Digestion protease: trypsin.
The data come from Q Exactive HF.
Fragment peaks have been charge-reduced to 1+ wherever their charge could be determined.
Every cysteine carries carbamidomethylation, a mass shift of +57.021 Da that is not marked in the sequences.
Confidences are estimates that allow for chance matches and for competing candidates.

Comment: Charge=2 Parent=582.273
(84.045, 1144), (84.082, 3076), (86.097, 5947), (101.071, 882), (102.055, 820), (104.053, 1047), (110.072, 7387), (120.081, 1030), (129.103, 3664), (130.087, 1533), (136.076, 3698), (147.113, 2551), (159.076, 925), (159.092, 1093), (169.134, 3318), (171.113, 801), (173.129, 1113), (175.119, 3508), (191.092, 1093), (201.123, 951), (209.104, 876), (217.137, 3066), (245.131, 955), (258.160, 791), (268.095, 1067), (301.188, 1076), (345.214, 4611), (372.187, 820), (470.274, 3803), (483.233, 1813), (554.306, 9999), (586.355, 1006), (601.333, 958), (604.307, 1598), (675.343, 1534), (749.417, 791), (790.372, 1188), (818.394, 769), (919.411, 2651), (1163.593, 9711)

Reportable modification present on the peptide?
No, there is none to report.

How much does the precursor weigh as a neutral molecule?
A neutral mass of 1162.531 Da follows from (m/z − 1.00728) × 2.

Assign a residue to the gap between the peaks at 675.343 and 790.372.
Between the peaks lies a gap of 115.029, matching aspartate (D), for which the residue mass is 115.027.

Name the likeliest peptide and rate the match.
1) LMEDAGVDASR (99%)

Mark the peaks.
imm. L/I at 86.097; y1 at 175.119; a2 at 217.137; y9 at 919.411; y6 at 604.307; y7 at 675.343; y8 at 790.372; imm. E-H2O at 84.045; imm. M at 104.053; b2 at 245.131; imm. E at 102.055

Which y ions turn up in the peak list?
y1, y6, y7, y8 and y9.